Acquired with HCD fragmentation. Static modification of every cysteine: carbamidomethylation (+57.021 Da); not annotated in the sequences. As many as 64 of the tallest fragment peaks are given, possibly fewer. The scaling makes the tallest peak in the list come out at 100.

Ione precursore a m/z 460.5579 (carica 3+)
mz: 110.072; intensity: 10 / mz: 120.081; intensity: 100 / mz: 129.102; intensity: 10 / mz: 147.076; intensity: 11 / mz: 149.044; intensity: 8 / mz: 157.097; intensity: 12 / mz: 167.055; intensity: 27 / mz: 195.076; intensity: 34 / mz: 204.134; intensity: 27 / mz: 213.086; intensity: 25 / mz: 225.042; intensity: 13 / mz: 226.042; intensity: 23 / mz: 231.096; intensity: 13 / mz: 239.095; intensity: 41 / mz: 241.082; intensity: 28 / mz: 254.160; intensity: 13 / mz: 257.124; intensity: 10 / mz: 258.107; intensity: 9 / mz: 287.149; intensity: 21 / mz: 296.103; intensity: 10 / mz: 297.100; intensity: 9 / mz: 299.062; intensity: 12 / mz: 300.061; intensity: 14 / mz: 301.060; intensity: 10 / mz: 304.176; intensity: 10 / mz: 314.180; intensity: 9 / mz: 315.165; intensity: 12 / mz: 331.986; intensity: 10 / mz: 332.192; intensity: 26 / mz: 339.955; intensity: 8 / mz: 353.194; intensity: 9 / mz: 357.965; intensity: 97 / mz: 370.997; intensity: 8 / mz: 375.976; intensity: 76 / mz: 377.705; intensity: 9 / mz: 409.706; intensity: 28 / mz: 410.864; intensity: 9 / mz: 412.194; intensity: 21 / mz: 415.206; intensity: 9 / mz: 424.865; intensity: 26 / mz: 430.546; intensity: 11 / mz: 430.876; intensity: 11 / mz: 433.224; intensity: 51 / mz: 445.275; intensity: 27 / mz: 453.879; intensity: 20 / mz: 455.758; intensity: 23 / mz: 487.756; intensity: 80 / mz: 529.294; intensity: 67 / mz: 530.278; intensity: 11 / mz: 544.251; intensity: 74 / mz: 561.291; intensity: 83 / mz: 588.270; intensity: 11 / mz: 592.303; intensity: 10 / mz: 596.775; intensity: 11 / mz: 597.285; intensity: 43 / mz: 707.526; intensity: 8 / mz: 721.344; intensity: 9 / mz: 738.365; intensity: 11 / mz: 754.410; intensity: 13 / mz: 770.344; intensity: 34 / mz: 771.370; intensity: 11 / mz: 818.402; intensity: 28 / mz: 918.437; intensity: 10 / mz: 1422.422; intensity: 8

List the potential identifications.
1) EEFRPEM[Oxidation]LQGK (confident, 99%)

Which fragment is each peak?
imm(F)	120.081
y9++	561.291
y8++	487.756
b4-H2O	544.251
y9-CH4SO++	529.294
b6-H2O	770.344
b2-H2O	241.082
y7	818.402
y7++	409.706
y4	445.275
y2	204.134
y3	332.192
y8-CH4SO++	455.758
a2	231.096
y7-CH4SO	754.410
y3-NH3	315.165
y5	592.303
y1-H2O	129.102
y6	721.344
y7-CH4SO++	377.705
y3-H2O	314.180